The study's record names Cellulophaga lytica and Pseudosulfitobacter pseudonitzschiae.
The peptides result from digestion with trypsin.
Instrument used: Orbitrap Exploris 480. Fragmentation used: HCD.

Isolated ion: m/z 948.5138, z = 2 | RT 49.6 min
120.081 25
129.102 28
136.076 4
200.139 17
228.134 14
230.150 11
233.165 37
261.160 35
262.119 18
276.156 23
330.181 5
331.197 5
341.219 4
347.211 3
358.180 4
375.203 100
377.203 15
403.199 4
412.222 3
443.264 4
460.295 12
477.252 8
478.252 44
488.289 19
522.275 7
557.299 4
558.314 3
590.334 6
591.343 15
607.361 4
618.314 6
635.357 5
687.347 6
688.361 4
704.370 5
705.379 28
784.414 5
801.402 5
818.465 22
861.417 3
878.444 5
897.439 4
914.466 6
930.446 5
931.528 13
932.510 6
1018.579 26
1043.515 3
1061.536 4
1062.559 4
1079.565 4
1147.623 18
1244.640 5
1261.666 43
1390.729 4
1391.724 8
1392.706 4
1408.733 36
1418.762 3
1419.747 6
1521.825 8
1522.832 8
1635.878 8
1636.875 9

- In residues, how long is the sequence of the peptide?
  Number of residues: 16.

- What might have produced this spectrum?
  IFNLFNESLLNITTKE
Match probability: 0.99

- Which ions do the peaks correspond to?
  - b3, 375.203
- y4, 478.252
- y11, 1261.666
- a2, 233.165
- y12, 1408.733
- b2, 261.160
- y6, 705.379
- y9, 1018.579
- Imm-F, 120.081
- y2, 276.156
- y7, 818.465
- b4, 488.289
- y10, 1147.623
- internal FN, 262.119
- internal NL-CO, 200.139
- y5, 591.343
- y3, 377.203
- internal NL, 228.134
- a4, 460.295
- internal TK, 230.150
- y14 isotope, 1636.875
- y13 isotope, 1522.832
- y13, 1521.825
- y12-NH3, 1391.724
- y14, 1635.878
- internal FNLF, 522.275
- y11-NH3, 1244.640
- b7, 878.444
- internal TTK, 331.197
- b5, 635.357
- y12-H2O, 1390.729
- b3-NH3, 358.180
- a5, 607.361
- b9-NH3, 1061.536
- y6-NH3, 688.361
- internal LLN, 341.219
- a3, 347.211
- b7-NH3, 861.417
- b12, 1418.762